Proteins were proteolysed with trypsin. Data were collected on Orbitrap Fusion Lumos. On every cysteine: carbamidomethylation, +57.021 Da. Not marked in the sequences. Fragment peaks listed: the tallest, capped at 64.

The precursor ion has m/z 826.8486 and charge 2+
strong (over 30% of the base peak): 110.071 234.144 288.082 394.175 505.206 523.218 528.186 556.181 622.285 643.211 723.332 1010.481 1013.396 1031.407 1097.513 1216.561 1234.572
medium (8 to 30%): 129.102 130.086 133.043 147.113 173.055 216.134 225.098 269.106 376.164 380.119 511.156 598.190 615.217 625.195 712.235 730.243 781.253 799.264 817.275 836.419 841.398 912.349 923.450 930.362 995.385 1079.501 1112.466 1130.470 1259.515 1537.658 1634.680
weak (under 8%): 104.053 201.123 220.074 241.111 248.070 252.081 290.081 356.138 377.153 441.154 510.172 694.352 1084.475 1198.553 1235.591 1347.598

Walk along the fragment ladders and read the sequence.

The precursor, m/z 826.8486 with charge state 2+, has neutral mass 1651.683 Da.

The y series goes from the C-terminus, and its starting value is water plus a proton (19.018):
y1 147.113: +128.095 = K
y2 234.144: +87.031 = S
y3 394.175: +160.031 = C(+57.02)
y4 523.218: +129.043 = E
y5 622.285: +99.067 = V
y6 723.332: +101.047 = T
y7 836.419: +113.087 = L/I
y8 923.450: +87.031 = S
y9 1010.481: +87.031 = S
y10 1097.513: +87.032 = S
y11 1234.572: +137.059 = H
y 1537.658: +303.086 = an unassigned stretch
Last y ion to whole peptide (MH+): 115.03 = D

Take a proton (1.007) as the start and read the b series from the N-terminus:
b2 173.055: +172.048 = a gap that may be D + G (this step gives no order)
b3 288.082: +115.027 = D
b5 556.181: +268.099 = a gap that may be H + M (this step gives no order)
b6 643.211: +87.030 = S
b7 730.243: +87.032 = S
b8 817.275: +87.032 = S
b9 930.362: +113.087 = L/I
b10 1031.407: +101.045 = T
b11 1130.470: +99.063 = V
b12 1259.515: +129.045 = E
The last b ion falls 375.16 short of MH+ minus water, which corresponds to an unassigned stretch

The complement of y 1537.658 lies 57.02 from b 173.055: G
The complement of y 1234.572 lies 131.04 from b 288.082: M

The matched peptide is DGDMHSSSLTVECSK, calculated mass 1651.682 Da. The masses do not tell L from I, so that choice is not read from the ladders.

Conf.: near certain, 99%
Identified fragments: [(1097.513, "y10"), (394.175, "y3"), (110.071, "immonium H"), (523.218, "y4"), (528.186, "a5"), (1013.396, "b10-H2O"), (288.082, "b3"), (1234.572, "y11"), (556.181, "b5"), (234.144, "y2"), (1010.481, "y9"), (723.332, "y6"), (643.211, "b6"), (505.206, "y4-H2O"), (1216.561, "y11-H2O"), (1031.407, "b10"), (622.285, "y5"), (129.102, "y1-H2O"), (912.349, "b9-H2O"), (269.106, "internal-MH"), (147.113, "y1"), (923.450, "y8"), (799.264, "b8-H2O"), (1112.466, "b11-H2O"), (133.043, "immonium C(cam)"), (712.235, "b7-H2O"), (1259.515, "b12"), (225.098, "internal-HS"), (817.275, "b8"), (930.362, "b9"), (130.086, "y1-NH3"), (836.419, "y7"), (216.134, "y2-H2O"), (1079.501, "y10-H2O"), (1537.658, "y14"), (730.243, "b7"), (615.217, "a6"), (1130.470, "b11"), (173.055, "b2"), (376.164, "y3-H2O"), (201.123, "internal-SL"), (248.070, "internal-CS"), (104.053, "immonium M"), (377.153, "y3-NH3"), (1347.598, "y12-H2O"), (220.074, "internal-CS-CO"), (356.138, "internal-MHS"), (290.081, "internal-EC"), (241.111, "internal-MH-CO"), (441.154, "internal-GDMH")]